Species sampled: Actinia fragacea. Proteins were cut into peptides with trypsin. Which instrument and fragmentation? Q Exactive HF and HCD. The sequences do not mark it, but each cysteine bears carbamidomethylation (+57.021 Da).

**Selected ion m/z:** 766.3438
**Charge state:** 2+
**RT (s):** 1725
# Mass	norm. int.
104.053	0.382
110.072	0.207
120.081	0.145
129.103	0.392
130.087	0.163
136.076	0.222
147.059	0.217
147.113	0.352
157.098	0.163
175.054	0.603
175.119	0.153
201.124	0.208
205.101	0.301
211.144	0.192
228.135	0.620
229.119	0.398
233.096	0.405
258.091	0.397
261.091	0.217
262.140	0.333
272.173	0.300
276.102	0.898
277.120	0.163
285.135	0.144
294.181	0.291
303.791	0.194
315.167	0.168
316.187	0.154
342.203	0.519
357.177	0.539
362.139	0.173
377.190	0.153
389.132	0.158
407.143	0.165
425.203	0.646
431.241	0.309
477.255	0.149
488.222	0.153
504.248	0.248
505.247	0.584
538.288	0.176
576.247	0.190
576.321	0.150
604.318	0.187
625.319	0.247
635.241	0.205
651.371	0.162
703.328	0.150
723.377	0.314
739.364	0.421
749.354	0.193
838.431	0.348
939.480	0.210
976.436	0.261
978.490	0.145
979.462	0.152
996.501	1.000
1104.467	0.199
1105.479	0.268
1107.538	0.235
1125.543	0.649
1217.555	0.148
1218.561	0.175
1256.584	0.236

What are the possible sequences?
1) (carb)-MTMEGTVNGHHFK (fairly confident)

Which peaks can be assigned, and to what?
104.05 [Imm-M], 110.07 [Imm-H], 120.08 [Imm-F], 129.10 [y1-H2O+], 130.09 [y1-NH3+], 147.06 [a1+], 147.11 [y1+], 175.05 [b1+], 201.12 [int TV], 205.10 [int TM-CO], 233.10 [int TM], 258.09 [b2-H2O+], 261.09 [int ME], 276.10 [b2+], 285.14 [int HF], 294.18 [y2+], 315.17 [int TVN], 362.14 [int TME], 389.13 [b3-H2O+], 407.14 [b3+], 431.24 [y3+], 625.32 [y5+], 739.36 [y6+], 838.43 [y7+], 939.48 [y8+], 978.49 [y9-H2O+], 996.50 [y9+], 1107.54 [y10-H2O+], 1125.54 [y10+], 1256.58 [y11+]

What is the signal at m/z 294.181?
The annotation at m/z 294.181 is y2+, which stands for the last 2 residues (FK), charge 1+.

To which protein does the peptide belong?
GFP-like non-fluorescent chromoprotein FP595 (LOC116302120, A0A6P8ILA5, Actinia tenebrosa), residues 13 to 25; it is shared, with other genes numbering 5.

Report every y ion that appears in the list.
y1, y2, y3, y5, y6, y7, y8, y9, y10 and y11.